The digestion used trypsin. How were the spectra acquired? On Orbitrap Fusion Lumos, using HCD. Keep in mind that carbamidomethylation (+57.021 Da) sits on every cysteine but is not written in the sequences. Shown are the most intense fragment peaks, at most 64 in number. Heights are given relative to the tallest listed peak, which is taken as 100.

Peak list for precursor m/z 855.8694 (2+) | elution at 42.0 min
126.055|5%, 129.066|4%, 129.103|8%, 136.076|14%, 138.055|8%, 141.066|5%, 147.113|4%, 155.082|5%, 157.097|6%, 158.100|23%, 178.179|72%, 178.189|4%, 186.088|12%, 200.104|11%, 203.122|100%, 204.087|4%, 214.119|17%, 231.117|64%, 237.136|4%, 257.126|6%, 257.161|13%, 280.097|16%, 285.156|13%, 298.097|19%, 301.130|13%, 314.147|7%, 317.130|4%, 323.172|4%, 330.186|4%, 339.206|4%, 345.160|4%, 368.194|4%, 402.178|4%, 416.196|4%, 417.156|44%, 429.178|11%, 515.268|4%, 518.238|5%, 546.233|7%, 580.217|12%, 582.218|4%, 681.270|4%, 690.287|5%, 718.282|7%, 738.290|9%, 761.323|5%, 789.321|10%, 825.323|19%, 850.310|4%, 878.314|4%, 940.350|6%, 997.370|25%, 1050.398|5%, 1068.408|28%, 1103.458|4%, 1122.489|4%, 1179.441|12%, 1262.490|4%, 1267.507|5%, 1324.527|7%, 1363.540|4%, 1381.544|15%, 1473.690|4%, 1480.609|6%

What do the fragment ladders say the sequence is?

The precursor appears at m/z 855.8694 with charge 2+; its neutral mass is 1709.724 Da.

y ions in order from the C-terminus, measured from water plus a proton (19.018):
y2 280.097: +261.079 = perhaps C(+57.02) + T, or M(+15.99) + N (order unknown)
y3 417.156: +137.059 = H
y4 580.217: +163.061 = Y
y5 681.270: +101.053 = T
y6 738.290: +57.020 = G
y7 825.323: +87.033 = S
y8 940.350: +115.027 = D
y9 997.370: +57.020 = G
y10 1068.408: +71.038 = A
y12 1267.507: +199.099 = perhaps A + Q (order unknown)
y13 1324.527: +57.020 = G
y14 1381.544: +57.017 = G
y15 1480.609: +99.065 = V
What is left from the last y ion to MH+: 230.12 = perhaps M + V (order unknown)

b series read N-terminus first; origin at a proton (1.007):
b2 231.117: +230.110 = perhaps E + T, or M + V (order unknown)
b3 330.186: +99.069 = V
b(n) 515.268: +185.082 = perhaps A + N, or G + Q (order unknown)

Given the precursor mass, the b ion at 515.268 and the y ion at 1267.507 break bonds that are 71.04 apart: A
Given the precursor mass, the b ion at 515.268 and the y ion at 1068.408 break bonds that are 128.06 apart: Q

The steps fix <gap 230.110>VGGAQAGDSGTYH<gap 261.079>, where a mass stands for residues that they leave open.

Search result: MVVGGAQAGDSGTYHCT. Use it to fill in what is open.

Gap 230.110 -> MV (230.109)
Gap 261.079 -> C(cam)T (261.078)
Total: 1709.714 Da calculated, 1709.724 Da from the precursor.

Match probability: 99%
Annotation: y2 +CT (280.097), y3 +H (417.156), y4 +Y (580.217), y5 +T (681.270), y6 +G (738.290), y7 +S (825.323), y8 +D (940.350), y9 +G (997.370), y10 +A (1068.408), y12 +AQ (1267.507), y13 +G (1324.527), y14 +G (1381.544), y15 +V (1480.609), b2 +MV (231.117), b3 +V (330.186), b6 +GGA (515.268), y10-H2O (1050.398), y11-NH3 (1179.441), y14-H2O (1363.540), a2 (203.122), int GA (129.066), int VG-CO (129.103), int VG (157.097), int GGA (186.088), int AQ (200.104), int VGG (214.119), int GAQ (257.126), int VGGA (285.156), int HC (298.097), int YH (301.130), int GGAQ (314.147), int TYH (402.178), Y immonium (136.076)